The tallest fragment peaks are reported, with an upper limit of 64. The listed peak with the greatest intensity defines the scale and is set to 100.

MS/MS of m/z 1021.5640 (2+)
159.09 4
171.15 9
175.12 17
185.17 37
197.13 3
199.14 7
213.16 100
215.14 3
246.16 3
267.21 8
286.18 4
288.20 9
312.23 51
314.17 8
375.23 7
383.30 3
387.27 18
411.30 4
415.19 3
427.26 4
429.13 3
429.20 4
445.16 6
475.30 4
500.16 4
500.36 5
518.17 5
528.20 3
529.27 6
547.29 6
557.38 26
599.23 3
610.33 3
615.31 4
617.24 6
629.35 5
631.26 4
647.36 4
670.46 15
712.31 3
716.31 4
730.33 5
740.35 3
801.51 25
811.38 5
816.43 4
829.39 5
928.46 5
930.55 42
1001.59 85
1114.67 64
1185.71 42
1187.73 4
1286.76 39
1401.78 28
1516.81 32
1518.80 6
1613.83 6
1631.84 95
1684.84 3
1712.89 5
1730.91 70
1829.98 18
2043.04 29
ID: VLVVDDDTALAEMLGIVLR
P(correct): 0.99
Chemical formula: C90H156N22O29S; Calculated monoisotopic mass: 2041.1129 Da; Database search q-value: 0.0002; Order not shown by the fragments: V1-L2
Interpreted peaks: 171.15 internal VV-CO; 175.12 y1; 185.17 a2; 199.14 internal VV; 213.16 b2; 286.18 internal TAL; 288.20 y2; 312.23 b3; 314.17 internal VVD; 383.30 a4; 387.27 y3; 411.30 b4; 427.26 internal LVVD; 429.20 internal VVDD; 445.16 internal VDDD; 500.36 y4; 557.38 y5; 670.46 y6; 801.51 y7; 816.43 y15++; 928.46 b9; 930.55 y8; 1001.59 y9; 1114.67 y10; 1185.71 y11; 1286.76 y12; 1401.78 y13; 1516.81 y14; 1613.83 y15-H2O; 1631.84 y15; 1712.89 y16-H2O; 1730.91 y16; 1829.98 y17

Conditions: Organism of origin: Streptomyces rimosus subsp. rimosus. The sample: material: cells. The protein sample was treated with trypsin for digestion. Data acquired on Q Exactive HF. Processing: isotope clusters collapsed and converted to charge 1; other peaks left as measured.